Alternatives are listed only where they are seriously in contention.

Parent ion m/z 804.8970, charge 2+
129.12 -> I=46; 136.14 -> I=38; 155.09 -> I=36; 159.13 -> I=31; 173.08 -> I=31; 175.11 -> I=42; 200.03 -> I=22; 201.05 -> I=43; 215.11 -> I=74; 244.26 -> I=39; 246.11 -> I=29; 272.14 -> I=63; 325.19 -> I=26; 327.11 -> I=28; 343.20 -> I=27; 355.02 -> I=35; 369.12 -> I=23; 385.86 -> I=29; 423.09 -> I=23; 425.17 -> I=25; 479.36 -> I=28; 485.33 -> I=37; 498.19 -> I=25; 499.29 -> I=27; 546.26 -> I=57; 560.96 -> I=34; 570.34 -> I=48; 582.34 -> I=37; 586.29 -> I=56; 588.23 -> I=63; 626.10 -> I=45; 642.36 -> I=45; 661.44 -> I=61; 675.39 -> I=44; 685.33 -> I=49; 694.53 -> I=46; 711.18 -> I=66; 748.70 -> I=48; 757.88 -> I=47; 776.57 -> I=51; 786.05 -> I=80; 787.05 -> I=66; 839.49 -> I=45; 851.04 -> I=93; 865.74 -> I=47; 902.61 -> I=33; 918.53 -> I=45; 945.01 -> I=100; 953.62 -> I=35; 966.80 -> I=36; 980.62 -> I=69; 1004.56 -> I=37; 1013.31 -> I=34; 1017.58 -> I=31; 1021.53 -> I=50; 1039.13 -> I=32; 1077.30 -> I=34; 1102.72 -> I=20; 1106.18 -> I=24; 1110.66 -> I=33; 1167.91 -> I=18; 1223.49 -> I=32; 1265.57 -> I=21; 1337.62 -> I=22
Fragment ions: {"215.11": "y2", "272.14": "y3", "499.29": "y5", "570.34": "y6", "1021.53": "y11", "173.08": "b2", "588.23": "b6", "685.33": "b7", "1223.49": "b13", "1337.62": "b14", "369.12": "y4-17", "155.09": "b2-18"}
Rank 1: DGKTDAPPEGAALNGPV
Estimated confidence: 99%
Could also be: none
Mods: none
Elemental formula: C68H109N19O26
Mass error: +0.2 ppm
Matched intensity: 19%
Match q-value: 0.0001
Species: Homo sapiens
Observed mass: 1607.779 Da

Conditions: The origin of the sample is Homo sapiens. The sample: strain: HEK293T; material: cells; extract: GFP-Trap immunoprecipitate, on-bead tryptic digest. Protein digestion was performed with trypsin. Run on Orbitrap Fusion, fragmented with HCD. Low-resolution MS/MS; allow 0.5 m/z on fragment masses.